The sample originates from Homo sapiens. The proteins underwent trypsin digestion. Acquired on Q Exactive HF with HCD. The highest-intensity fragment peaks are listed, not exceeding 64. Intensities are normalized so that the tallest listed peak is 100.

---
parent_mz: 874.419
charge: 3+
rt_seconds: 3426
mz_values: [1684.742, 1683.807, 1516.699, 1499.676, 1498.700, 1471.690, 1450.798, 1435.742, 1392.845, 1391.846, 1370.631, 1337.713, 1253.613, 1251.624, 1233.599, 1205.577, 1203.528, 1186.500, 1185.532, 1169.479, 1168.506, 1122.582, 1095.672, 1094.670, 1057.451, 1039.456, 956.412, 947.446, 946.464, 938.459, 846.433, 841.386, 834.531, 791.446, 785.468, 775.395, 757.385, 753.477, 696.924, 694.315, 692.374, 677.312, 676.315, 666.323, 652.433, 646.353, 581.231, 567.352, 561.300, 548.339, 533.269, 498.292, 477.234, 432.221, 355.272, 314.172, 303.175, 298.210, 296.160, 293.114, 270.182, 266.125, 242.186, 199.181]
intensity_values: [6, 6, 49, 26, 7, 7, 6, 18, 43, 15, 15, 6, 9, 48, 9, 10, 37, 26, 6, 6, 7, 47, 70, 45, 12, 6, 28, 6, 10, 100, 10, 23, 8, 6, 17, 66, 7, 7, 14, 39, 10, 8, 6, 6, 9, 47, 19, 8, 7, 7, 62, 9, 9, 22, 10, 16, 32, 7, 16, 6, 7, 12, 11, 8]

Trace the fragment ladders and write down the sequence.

With a charge of 3+, the precursor at m/z 874.419 amounts to 2620.235 Da as a neutral molecule.

y ladder, read from the C-terminal end, beginning with water plus a proton (19.018):
y2 303.175: +284.157 = maybe Q + R; order not shown
y3 432.221: +129.046 = E
y4 533.269: +101.048 = T
y5 646.353: +113.084 = L/I
y6 775.395: +129.042 = E
y7 938.459: +163.064 = Y
y? 1122.582: +184.123 = maybe A + L/I; order not shown
y? 1251.624: +129.042 = E
y? 1435.742: +184.118 = maybe A + L/I; order not shown
MH+ - last y ion: 1185.50 = a gap, not read here

From the N-terminus, the b series, with one proton (1.007) as its origin:
b2 266.125: +265.118 = maybe H + Q; order not shown
b? 581.231: +315.106 = maybe E + W; order not shown
b? 694.315: +113.084 = L/I
b? 841.386: +147.071 = F
b? 956.412: +115.026 = D
b? 1057.451: +101.039 = T
b? 1186.500: +129.049 = E
b? 1370.631: +184.131 = maybe A + L/I; order not shown
b? 1499.676: +129.045 = E
b? 1683.807: +184.131 = maybe A + L/I; order not shown

Sequence with mass gaps: (265.118 Da)(315.106 Da)LFDTE(184.131 Da)E(184.131 Da)YELTE(284.157 Da). Leu and Ile weigh the same, so both are written L.

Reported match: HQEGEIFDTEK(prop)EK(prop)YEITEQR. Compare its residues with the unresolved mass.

HQ weighs 265.117, for the gap of 265.118.
EGE weighs 315.107, for the gap of 315.106.
K(prop) weighs 184.121, for the gap of 184.131.
K(prop) weighs 184.121, for the gap of 184.131.
QR weighs 284.160, for the gap of 284.157.
Its calculated mass is 2620.229 Da, and the precursor gives 2620.235.

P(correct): 90%
Annotation:
266.125: b2
293.114: internal-YE
296.160: internal-EK(prop)-H2O
303.175: y2
314.172: internal-EK(prop)
432.221: y3
477.234: internal-EK(prop)Y
498.292: internal-K(prop)EK(prop)
533.269: y4
581.231: b5
646.353: y5
666.323: a6
694.315: b6
757.385: y6-H2O
775.395: y6
841.386: b7
938.459: y7
956.412: b8
1039.456: b9-H2O
1057.451: b9
1122.582: y8
1169.479: b10-NH3
1186.500: b10
1233.599: y9-H2O
1251.624: y9
1370.631: b11
1435.742: y10
1499.676: b12
1683.807: b13